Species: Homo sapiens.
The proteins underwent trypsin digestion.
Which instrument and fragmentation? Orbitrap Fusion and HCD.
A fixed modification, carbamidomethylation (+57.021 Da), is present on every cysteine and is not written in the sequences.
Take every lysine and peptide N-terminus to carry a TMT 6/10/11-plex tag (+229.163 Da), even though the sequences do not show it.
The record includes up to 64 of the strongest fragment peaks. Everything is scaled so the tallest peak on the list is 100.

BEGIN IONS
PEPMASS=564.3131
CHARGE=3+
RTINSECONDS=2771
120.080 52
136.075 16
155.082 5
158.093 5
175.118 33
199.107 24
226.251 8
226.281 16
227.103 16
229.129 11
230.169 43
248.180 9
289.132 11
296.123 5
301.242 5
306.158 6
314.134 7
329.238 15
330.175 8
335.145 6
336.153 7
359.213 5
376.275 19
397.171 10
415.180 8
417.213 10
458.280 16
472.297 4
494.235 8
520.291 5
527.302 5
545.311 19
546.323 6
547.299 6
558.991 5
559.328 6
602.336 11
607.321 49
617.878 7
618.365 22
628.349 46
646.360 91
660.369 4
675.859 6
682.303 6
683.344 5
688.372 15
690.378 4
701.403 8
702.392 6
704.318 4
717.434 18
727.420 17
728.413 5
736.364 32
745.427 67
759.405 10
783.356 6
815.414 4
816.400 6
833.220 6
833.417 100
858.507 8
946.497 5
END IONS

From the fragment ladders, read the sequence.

A precursor at m/z 564.3131 with charge 3+ means a neutral mass of 1689.917 Da.

y ladder from the C-terminus, baseline water + proton = 19.018:
y1 175.118: +156.100 = R
y2 306.158: +131.040 = M
y4 520.291: +214.133 = a gap that could be L/I + T
y5 607.321: +87.030 = S
y6 736.364: +129.043 = E
y7 833.417: +97.053 = P
y8 946.497: +113.080 = L/I
Delta mass, final y ion to intact peptide (MH+): 744.43 = a gap that this step does not resolve

For the b series, read from the N-terminus and start from a proton (1.007):
b1 329.238: +328.231 = V with the terminal +229.16
b2 458.280: +129.042 = E
b3 545.311: +87.031 = S
b4 646.360: +101.049 = T
b5 745.427: +99.067 = V
b6 858.507: +113.080 = L/I

Together the steps give VESTVLPES(214.133 Da)MR, with each open stretch written as its mass. Leu and Ile weigh the same, so both are written L.

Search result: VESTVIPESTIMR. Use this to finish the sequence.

- TI: calculated 214.132, observed 214.133
Peptide mass: 1689.917 Da (calculated).

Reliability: firm
Assignments: 158.093 = y1-17, 175.118 = y1, 199.107 = int(PE-28), 227.103 = int(PE), 230.169 = intact tag, 289.132 = y2-17, 296.123 = int(PES-18), 301.242 = a1, 306.158 = y2, 314.134 = int(PES), 329.238 = b1, 415.180 = int(PEST), 417.213 = y7(2+), 458.280 = b2, 520.291 = y4, 527.302 = b3-18, 545.311 = b3, 607.321 = y5, 618.365 = a4, 628.349 = b4-18, 646.360 = b4, 717.434 = a5, 727.420 = b5-18, 736.364 = y6, 745.427 = b5, 833.417 = y7, 858.507 = b6, 946.497 = y8